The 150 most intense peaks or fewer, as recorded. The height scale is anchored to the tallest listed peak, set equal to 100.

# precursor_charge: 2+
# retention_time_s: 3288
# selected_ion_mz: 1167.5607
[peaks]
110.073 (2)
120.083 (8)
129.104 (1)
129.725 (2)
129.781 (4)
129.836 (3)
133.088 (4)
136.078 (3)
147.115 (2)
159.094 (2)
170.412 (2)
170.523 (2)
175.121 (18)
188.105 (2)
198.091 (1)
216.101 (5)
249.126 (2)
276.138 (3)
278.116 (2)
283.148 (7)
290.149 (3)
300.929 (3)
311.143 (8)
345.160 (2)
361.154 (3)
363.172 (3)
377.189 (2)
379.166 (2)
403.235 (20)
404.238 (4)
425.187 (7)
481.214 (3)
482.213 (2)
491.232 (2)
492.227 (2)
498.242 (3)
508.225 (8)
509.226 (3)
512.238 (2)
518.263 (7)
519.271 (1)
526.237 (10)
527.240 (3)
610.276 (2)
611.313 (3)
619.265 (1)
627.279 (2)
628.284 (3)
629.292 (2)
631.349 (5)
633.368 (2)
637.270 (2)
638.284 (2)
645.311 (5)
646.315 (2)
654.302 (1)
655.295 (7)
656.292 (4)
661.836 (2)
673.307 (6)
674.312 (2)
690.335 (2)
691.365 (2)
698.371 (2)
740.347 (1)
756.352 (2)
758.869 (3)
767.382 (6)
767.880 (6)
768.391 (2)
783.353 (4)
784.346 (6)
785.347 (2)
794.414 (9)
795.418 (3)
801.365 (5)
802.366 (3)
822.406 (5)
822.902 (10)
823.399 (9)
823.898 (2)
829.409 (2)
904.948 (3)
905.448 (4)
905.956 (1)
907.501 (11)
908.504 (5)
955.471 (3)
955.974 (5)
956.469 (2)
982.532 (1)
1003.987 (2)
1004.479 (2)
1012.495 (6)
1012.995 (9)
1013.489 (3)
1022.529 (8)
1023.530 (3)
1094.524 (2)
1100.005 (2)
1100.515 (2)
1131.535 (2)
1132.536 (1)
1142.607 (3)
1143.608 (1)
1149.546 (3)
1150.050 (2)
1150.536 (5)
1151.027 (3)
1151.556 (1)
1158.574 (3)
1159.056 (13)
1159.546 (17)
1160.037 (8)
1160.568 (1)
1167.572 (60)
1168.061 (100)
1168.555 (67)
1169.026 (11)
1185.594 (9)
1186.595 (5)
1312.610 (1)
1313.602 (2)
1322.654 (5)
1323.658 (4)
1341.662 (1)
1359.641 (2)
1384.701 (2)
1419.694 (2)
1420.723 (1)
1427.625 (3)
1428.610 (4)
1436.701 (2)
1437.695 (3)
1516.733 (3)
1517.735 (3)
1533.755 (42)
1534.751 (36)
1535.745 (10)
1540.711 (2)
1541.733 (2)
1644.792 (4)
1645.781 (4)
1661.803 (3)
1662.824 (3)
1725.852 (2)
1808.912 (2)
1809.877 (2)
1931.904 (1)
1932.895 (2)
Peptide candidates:
1) FYNTFQPNHYDIYLDIDR 99%
Formula: C109H148N26O32
Error: +13.5 ppm
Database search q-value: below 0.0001
Observed mass: 2333.107 Da
Residues the ladder does not order: F1-Y2
Interpreted peaks:
y(1) +R 175.12
y(2) +D 290.15
y(3) +I 403.24
y(4) +D 518.26
y(5) +L 631.35
y(6) +Y 794.41
y(7) +I 907.50
y(8) +D 1022.53
y(9) +Y 1185.59
y(10) +H 1322.65
y(10)^2+ 661.84
y(11) +N 1436.70
y(12) +P 1533.76
y(12)^2+ 767.38
y(13) +Q 1661.80
y(14)^2+ +F 904.95
y(15)^2+ +T 955.47
y(16)^2+ +N 1012.50
b(2) +FY 311.14
b(3) +N 425.19
b(4) +T 526.24
b(5) +F 673.31
b(6) +Q 801.37
b(11) 1427.63
b(12) +I 1540.71
y(12)-NH3 1516.73
y(12)-NH3^2+ 758.87
y(13)-NH3 1644.79
y(13)-H2O^2+ 822.41
y(13)-NH3^2+ 822.90
y(16)-NH3^2+ 1003.99
b(4)-H2O 508.23
b(5)-H2O 655.30
b(6)-H2O 783.35
b(6)-NH3 784.35
a(2) 283.15
a(4) 498.24
a(5) 645.31
prec-NH3^2+ 1159.06
internal NT-CO 188.11
internal NT-H2O 198.09
internal NT 216.10
internal TF 249.13
internal FQ 276.14
internal YN 278.12
internal NTF-H2O 345.16
internal YNT-H2O 361.15
internal NTF 363.17
internal TFQ 377.19
internal YNT 379.17
internal NTFQ 491.23
internal PNHYDI 740.35
immonium H 110.07
immonium F 120.08
immonium Y 136.08
y(3) isotope 404.24
b(4)-H2O isotope 509.23
y(4) isotope 519.27
b(4) isotope 527.24
a(5) isotope 646.32
b(5)-H2O isotope 656.29
b(5) isotope 674.31
y(12)^2+ isotope 767.88
b(6)-NH3 isotope 785.35
y(6) isotope 795.42
b(6) isotope 802.37
y(13)-NH3^2+ isotope 823.40
y(13)-NH3^2+ 2nd isotope 823.90
y(14)^2+ isotope 905.45
y(14)^2+ 2nd isotope 905.96
y(7) isotope 908.50
y(15)^2+ isotope 955.97
y(15)^2+ 2nd isotope 956.47
y(16)^2+ isotope 1013.00
y(16)^2+ 2nd isotope 1013.49
y(8) isotope 1023.53
y(9) isotope 1186.60
y(10) isotope 1323.66
y(11) isotope 1437.70
y(12)-NH3 isotope 1517.74
y(12) isotope 1534.75
y(12) 2nd isotope 1535.75
y(13)-NH3 isotope 1645.78

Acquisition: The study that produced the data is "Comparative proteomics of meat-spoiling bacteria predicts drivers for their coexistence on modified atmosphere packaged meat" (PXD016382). Conditions of this sample: material: bacterial cells; medium: meat simulation medium; time: exponential growth phase. The peptides come from proteins digested with trypsin. Instrument: Q Exactive HF-X, HCD.